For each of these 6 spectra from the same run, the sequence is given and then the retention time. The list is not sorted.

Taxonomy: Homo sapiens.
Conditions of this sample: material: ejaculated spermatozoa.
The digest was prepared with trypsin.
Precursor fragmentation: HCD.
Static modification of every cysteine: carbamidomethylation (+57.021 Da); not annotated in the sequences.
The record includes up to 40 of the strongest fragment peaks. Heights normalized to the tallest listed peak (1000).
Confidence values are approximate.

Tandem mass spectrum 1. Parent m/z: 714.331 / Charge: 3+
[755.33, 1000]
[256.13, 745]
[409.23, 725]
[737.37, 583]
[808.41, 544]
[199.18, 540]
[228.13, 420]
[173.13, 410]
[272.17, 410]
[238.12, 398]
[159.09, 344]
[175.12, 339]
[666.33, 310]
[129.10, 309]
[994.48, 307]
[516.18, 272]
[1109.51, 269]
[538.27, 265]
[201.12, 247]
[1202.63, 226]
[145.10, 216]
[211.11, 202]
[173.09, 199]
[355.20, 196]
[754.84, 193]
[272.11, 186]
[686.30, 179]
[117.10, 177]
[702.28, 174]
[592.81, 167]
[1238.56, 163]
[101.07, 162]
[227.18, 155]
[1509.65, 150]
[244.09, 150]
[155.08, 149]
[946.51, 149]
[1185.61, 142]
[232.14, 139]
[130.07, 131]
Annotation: Imm-Q (101.07), a2 (145.10), b2-H2O (155.08), Imm-W (159.09), b2 (173.09), internal TV-CO (173.13), y1 (175.12), internal TV (201.12), b3-H2O (256.13), b4-H2O (355.20), y3 (409.23), internal PCQ[Deamidated]E (516.18), y4 (538.27), y5 (666.33), y6 (737.37), y12(2+) (755.33), y7 (808.41), y8 (994.48), y12 (1509.65)
Assignment: ATTVTGTPCQ[Deamidated]EWAAQEPHR
Confidence in the match: 95%
RT (min): 39.8

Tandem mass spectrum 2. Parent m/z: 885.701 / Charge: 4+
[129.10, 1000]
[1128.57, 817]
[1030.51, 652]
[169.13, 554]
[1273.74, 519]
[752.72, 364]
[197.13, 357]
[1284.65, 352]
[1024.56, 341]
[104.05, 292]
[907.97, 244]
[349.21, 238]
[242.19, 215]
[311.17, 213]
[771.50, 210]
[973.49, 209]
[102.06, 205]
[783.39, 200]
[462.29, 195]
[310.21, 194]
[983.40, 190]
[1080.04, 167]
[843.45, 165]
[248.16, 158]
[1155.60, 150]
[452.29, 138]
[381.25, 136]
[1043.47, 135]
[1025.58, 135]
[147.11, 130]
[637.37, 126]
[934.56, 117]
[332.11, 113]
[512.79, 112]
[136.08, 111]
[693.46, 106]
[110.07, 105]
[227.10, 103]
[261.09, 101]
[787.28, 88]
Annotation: Imm-E (102.06), Imm-M (104.05), Imm-H (110.07), y1-H2O (129.10), Imm-Y (136.08), y1 (147.11), internal PV-CO (169.13), internal PV (197.13), internal EP (227.10), b2 (242.19), y2 (248.16), internal ME (261.09), internal PVL (310.21), internal PVN (311.17), internal SED (332.11), y3 (349.21), internal PVLA (381.25), internal PVLAA (452.29), y4 (462.29), b10(2+) (512.79), y11(2+) (637.37), b7 (693.46), y20(3+) (752.72), y7 (771.50), y15(2+) (843.45), y16(2+) (907.97), y8 (934.56), y17(2+) (973.49), b10 (1024.56), y18(2+) (1030.51), y19(2+) (1080.04), y20(2+) (1128.57), b11 (1155.60), y11 (1273.74), b12 (1284.65)
Assignment: LKPVLAASEDMEPVNMESMGHPEIYPLVLTTK
Confidence in the match: 99%
RT (min): 69.7

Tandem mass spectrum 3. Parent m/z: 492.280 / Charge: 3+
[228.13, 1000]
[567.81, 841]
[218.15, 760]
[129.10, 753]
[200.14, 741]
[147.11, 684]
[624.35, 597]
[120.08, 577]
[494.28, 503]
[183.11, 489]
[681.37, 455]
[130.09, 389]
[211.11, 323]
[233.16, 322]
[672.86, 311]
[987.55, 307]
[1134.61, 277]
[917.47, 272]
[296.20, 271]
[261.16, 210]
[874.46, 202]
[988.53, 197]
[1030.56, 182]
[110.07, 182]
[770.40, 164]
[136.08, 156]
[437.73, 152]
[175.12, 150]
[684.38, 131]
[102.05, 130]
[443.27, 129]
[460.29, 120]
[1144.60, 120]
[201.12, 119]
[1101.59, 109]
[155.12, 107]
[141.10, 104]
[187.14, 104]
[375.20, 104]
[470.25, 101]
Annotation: Imm-E (102.05), Imm-F (120.08), y1-H2O (129.10), y1-NH3 (130.09), y1 (147.11), a2 (200.14), y2-NH3 (201.12), b2-NH3 (211.11), y2 (218.15), b2 (228.13), internal IF-CO (233.16), internal IF (261.16), internal NIF (375.20), y7(2+) (437.73), y8(2+) (494.28), y9(2+) (567.81), y10(2+) (624.35), y11-NH3(2+) (672.86), y11(2+) (681.37), y7 (874.46), y8 (987.55), y9 (1134.61)
Assignment: LNIFILREEEAK
Confidence in the match: 99%
RT (min): 59.4

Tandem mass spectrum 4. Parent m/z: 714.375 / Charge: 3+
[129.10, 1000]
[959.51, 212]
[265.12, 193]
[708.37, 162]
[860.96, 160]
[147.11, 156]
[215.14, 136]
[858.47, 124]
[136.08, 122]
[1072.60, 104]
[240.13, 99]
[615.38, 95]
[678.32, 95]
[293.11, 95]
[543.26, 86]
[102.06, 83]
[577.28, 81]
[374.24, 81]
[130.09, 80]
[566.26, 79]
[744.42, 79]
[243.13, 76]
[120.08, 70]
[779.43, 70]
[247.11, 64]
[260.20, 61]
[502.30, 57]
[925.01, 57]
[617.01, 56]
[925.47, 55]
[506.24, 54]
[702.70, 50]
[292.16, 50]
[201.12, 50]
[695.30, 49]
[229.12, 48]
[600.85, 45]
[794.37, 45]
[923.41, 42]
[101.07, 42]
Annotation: Imm-Q (101.07), a1 (102.06), y1-H2O (129.10), y1-NH3 (130.09), Imm-Y (136.08), y1 (147.11), internal EV-CO (201.12), internal LT (215.14), internal EV (229.12), internal EL (243.13), y2 (260.20), a2 (265.12), internal YK (292.16), b2 (293.11), y3 (374.24), y4 (502.30), b4-H2O (566.26), y10(2+) (600.85), y5 (615.38), y15(3+) (617.01), b5-H2O (695.30), p-H2O(3+) (708.37), y6 (744.42), y13(2+) (779.43), b6-H2O (794.37), y7 (858.47), y14(2+) (860.96), b7-H2O (923.41), y15(2+) (925.01), y8 (959.51), y9 (1072.60)
Assignment: EYKYEVEKLTNELQNLK
Confidence in the match: 99%
RT (min): 60.8

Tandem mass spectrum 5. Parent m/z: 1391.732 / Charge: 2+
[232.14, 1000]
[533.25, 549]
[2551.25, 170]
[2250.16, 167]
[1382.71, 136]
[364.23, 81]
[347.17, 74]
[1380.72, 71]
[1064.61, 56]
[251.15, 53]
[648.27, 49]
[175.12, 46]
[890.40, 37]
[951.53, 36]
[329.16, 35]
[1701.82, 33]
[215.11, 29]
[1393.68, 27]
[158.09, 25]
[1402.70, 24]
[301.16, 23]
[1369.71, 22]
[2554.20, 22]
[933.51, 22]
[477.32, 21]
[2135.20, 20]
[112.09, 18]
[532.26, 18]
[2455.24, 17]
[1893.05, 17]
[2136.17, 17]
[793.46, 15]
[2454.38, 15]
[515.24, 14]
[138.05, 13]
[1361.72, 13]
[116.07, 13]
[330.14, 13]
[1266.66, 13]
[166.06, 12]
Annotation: Imm-R-NH3 (112.09), y1-NH3 (158.09), y1 (175.12), y2-NH3 (215.11), y2 (232.14), b2 (251.15), y3-H2O (329.16), y3-NH3 (330.14), y3 (347.17), b3 (364.23), b4 (477.32), y4-H2O (515.24), y4 (533.25), y5 (648.27), b7 (793.46), y7 (890.40), b9-H2O (933.51), b9 (951.53), b10 (1064.61), y22(2+) (1266.66), p-H2O(2+) (1382.71), y14-NH3 (1701.82), b17 (1893.05), b19 (2135.20)
Assignment: IHLISTQSAIPYALRVELEDWN[Deamidated]GR
Confidence in the match: 99%
RT (min): 70.6

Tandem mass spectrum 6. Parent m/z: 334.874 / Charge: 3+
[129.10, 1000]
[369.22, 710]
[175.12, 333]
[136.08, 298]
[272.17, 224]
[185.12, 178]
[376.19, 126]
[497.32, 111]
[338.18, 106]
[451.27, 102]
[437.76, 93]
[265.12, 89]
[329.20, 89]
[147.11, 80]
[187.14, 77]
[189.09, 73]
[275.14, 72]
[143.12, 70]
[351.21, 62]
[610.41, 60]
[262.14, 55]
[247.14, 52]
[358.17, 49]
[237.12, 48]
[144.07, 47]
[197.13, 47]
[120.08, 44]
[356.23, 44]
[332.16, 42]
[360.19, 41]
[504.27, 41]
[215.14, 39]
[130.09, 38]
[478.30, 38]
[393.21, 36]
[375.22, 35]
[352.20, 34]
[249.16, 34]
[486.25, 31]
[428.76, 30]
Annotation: Imm-Y (136.08), y1 (175.12), y3(2+) (185.12), internal TI-CO (187.14), internal TI-H2O (197.13), internal TI (215.14), internal YT-CO (237.12), y4(2+) (249.16), internal YT (265.12), y2 (272.17), b2-NH3 (275.14), p-NH3(3+) (329.20), y3-H2O (351.21), y3-NH3 (352.20), y6(2+) (356.23), y3 (369.22), b3-NH3 (376.19), b3 (393.21), y7-H2O(2+) (428.76), y7(2+) (437.76), y4 (497.32), y5 (610.41)
Assignment: KYTIKPPR
Confidence in the match: 99%
RT (min): 11.3